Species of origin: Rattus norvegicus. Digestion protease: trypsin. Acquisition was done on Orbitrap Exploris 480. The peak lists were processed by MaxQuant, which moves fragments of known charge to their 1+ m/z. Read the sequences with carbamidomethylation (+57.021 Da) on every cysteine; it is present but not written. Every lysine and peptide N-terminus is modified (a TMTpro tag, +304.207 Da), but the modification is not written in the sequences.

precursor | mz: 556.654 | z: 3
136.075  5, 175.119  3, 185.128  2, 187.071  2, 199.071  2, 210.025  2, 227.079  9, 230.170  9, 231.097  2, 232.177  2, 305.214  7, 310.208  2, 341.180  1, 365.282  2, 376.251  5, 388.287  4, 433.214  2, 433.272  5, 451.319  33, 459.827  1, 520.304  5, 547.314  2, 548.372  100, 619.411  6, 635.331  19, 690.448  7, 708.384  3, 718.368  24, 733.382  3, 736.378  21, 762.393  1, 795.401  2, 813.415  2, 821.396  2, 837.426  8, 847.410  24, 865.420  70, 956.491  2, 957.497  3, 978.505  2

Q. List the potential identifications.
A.
1. AGSDTELAAPK: near certain, 99%

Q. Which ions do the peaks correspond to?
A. internal LA 185.128; internal TE 231.097; intact tag 305.214; y3²⁺ 310.208; b1 376.251; b2 433.272; y1 451.319; b3 520.304; y2 548.372; y3 619.411; b4 635.331; y4 690.448; a5 708.384; b5-H2O 718.368; b5 736.378; a6 837.426; b6-H2O 847.410; b6 865.420; b7 978.505

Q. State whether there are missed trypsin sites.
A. Zero missed sites.

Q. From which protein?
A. Fatty acid synthase (Fasn, P12785), residues 2189 to 2199.